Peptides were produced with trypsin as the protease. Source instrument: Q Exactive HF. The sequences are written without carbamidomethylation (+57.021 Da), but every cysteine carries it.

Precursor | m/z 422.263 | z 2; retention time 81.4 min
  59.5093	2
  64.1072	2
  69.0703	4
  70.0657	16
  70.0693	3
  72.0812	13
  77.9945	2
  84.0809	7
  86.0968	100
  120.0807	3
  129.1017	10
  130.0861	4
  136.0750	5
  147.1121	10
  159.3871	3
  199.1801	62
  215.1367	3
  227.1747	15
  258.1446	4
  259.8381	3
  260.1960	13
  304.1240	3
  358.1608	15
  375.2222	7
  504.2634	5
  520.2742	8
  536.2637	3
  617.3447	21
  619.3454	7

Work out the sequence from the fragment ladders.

Precursor m/z 422.263, charge 2+, neutral mass 842.511 Da.

y series, C-terminal residue first, counted from water plus a proton (19.018):
y1 147.1121: +128.0943 = K
y2 260.1960: +113.0839 = L/I
y3 375.2222: +115.0262 = D
y4 504.2634: +129.0412 = E
y5 617.3447: +113.0813 = L/I
Delta mass, final y ion to intact peptide (MH+): 226.17 = possibly L/I + L/I

That gives [gap 226.17]LEDLK; these steps do not settle the rest. Each L may be isoleucine.

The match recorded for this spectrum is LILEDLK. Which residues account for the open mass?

226.17: LI, 226.168 by calculation
Its calculated mass is 842.511 Da, and the precursor gives 842.511.

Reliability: confident
Peak annotations:
147.1121 y1
260.1960 y2
375.2222 y3
504.2634 y4
617.3447 y5
227.1747 b2
129.1017 y1-H2O
130.0861 y1-NH3
199.1801 a2
358.1608 internal LED
84.0809 immonium K-NH3
86.0968 immonium L/I